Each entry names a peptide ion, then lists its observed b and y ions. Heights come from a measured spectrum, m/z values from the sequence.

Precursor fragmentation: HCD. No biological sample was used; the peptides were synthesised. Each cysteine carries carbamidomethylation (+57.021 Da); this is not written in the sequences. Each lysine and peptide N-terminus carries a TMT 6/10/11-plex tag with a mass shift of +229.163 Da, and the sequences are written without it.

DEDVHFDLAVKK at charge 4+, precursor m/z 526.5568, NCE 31
345.197 30 b1
367.270 50 y2^2+
376.276 40 y1
413.201 430 b5^2+
416.805 110 y3^2+
452.323 260 y4^2+
472.631 360 y8^3+
474.240 20 b2
486.735 60 b6^2+
505.653 559 y9^3+
508.865 390 y5^2+
544.248 210 b7^2+
566.379 669 y6^2+
587.010 20 y11^3+
589.267 849 b3
600.790 40 b8^2+
636.309 20 b9^2+
639.913 999 y7^2+
688.335 420 b4
708.442 30 y8^2+
825.394 30 b5

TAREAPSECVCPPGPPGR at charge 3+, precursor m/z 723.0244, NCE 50
175.119 999 y1
213.627 40 y4^2+
232.140 90 y2
279.682 260 b3^2+
290.664 90 y6^2+
329.193 250 y3
331.218 260 b1
344.203 240 b4^2+
379.722 120 b5^2+
402.255 270 b2
426.246 360 y4
428.248 100 b6^2+
471.764 120 b7^2+
483.267 470 y5
536.285 370 b8^2+
558.356 90 b3
580.320 759 y6
616.301 320 b9^2+
665.835 60 b10^2+
677.373 509 y7
687.399 100 b4
758.436 120 b5
837.404 160 y8
936.472 70 y9
942.521 70 b7
1071.563 200 b8
1096.503 60 y10
1231.594 50 b9

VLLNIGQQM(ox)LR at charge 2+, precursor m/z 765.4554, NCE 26
175.119 280 y1
288.203 70 y2
329.239 999 b1
435.238 30 y3
442.323 669 b2
555.407 579 b3
563.297 30 y4
669.450 410 b4
748.377 370 y6
782.534 480 b5
839.555 120 b6
861.461 180 y7
967.614 170 b7
975.504 350 y8
1088.588 310 y9
1095.672 150 b8
1201.672 559 y10
1242.708 50 b9
1355.792 100 b10

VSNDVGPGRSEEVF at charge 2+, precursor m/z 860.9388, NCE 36
166.086 60 y1
265.155 40 y2
329.239 440 b1
416.271 120 b2
530.314 80 b3
556.307 110 b9^2+
599.823 30 b10^2+
645.341 999 b4
664.344 120 b11^2+
728.865 340 b12^2+
744.409 260 b5
766.373 30 y6
778.399 80 b13^2+
801.430 240 b6
823.394 10 y7
920.447 50 y8
955.505 40 b8
977.469 120 y9
1076.537 380 y10
1191.564 20 y11
1305.607 30 y12
1392.639 130 y13

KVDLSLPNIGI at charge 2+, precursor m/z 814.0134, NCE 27
302.207 20 y3
501.323 30 b5^2+
513.303 440 y5
557.865 290 b6^2+
587.428 10 b1
606.392 60 b7^2+
626.387 30 y6
663.413 619 b8^2+
686.497 10 b2
719.955 999 b9^2+
748.466 340 b10^2+
801.523 80 b3
826.503 20 y8
914.608 20 b4
1001.640 60 b5
1114.724 330 b6
1325.819 20 b8

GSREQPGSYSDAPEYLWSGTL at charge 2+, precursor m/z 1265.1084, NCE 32
530.325 60 b3
563.282 140 y5
659.367 110 b4
676.366 70 y6
697.331 679 b11^2+
732.849 200 b12^2+
781.376 80 b13^2+
787.426 220 b5
845.897 629 b14^2+
927.429 869 b15^2+
983.971 999 b16^2+
1065.525 110 y9
1077.010 240 b17^2+
1120.526 210 b18^2+
1136.562 90 y10
1149.037 100 b19^2+
1191.596 70 b9
1199.561 90 b20^2+
1393.655 420 b11
1464.692 140 b12

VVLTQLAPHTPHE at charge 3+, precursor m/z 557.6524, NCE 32
148.060 70 y1
285.119 280 y2
310.643 170 y5^2+
329.239 80 b1
359.169 669 y6^2+
382.172 659 y3
394.688 120 y7^2+
428.307 360 b2
451.230 40 y8^2+
483.220 180 y4
541.391 679 b3
565.783 10 y10^2+
594.869 40 b9^2+
620.279 150 y5
642.439 350 b4
645.393 60 b10^2+
693.919 40 b11^2+
717.331 739 y6
762.448 30 b12^2+
770.497 999 b5
788.369 190 y7
883.581 180 b6
901.453 100 y8
954.619 190 b7
1029.511 10 y9

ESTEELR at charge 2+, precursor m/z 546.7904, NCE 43
175.119 999 y1
288.203 320 y2
359.213 140 b1
417.246 80 y3
446.245 80 b2
547.292 689 b3
647.336 40 y5
676.335 350 b4
734.368 150 y6
805.378 290 b5
918.462 80 b6

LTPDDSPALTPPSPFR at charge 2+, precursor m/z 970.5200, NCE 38
175.119 140 y1
322.187 10 y2
343.254 999 b1
419.240 100 y3
444.302 659 b2
506.272 20 y4
603.325 40 y5
656.382 160 b4
700.378 380 y6
771.409 330 b5
801.425 70 y7
858.441 80 b6
914.509 20 y8
955.493 20 b7
985.547 20 y9
1026.531 60 b8
1082.599 100 y10
1139.615 60 b9
1169.631 310 y11
1240.662 40 b10
1284.658 90 y12
1399.685 10 y13
1496.738 80 y14